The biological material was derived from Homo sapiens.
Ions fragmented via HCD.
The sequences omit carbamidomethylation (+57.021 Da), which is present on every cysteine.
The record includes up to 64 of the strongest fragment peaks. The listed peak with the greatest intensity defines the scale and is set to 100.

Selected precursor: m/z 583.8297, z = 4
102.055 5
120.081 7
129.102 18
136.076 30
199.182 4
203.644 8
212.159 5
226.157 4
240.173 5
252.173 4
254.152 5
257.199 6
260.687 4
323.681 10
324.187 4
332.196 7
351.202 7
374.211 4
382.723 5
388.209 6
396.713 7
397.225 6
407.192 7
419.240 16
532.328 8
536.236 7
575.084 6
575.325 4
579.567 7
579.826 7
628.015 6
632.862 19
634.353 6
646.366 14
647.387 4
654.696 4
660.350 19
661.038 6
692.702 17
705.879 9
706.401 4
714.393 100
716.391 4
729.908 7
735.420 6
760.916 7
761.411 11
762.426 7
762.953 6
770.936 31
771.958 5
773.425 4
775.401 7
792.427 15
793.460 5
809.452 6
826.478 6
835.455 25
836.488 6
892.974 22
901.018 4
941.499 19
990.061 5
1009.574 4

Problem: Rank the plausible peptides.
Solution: KKPPPDEIYVRTVYNIFRP - very strong

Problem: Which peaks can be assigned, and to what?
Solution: 102.06 is immonium E; 120.08 is immonium F; 129.10 is b2^2+; 136.08 is immonium Y; 226.16 is b4^2+; 240.17 is b2-NH3; 257.20 is b2; 332.20 is b6^2+; 388.21 is b7-NH3^2+; 396.71 is b7^2+; 407.19 is internal-PPPD; 419.24 is y3; 532.33 is y4; 536.24 is internal-PPPDE; 575.33 is b10-H2O^2+; 579.57 is precursor-NH3^4+; 632.86 is y10^2+; 646.37 is y5; 660.35 is y16^3+; 692.70 is y17^3+; 705.88 is y11-NH3^2+; 714.39 is y11^2+; 762.43 is b13^2+; 770.94 is y12^2+; 775.40 is b7-NH3; 792.43 is b7; 835.46 is y13^2+; 892.97 is y14^2+; 941.50 is y15^2+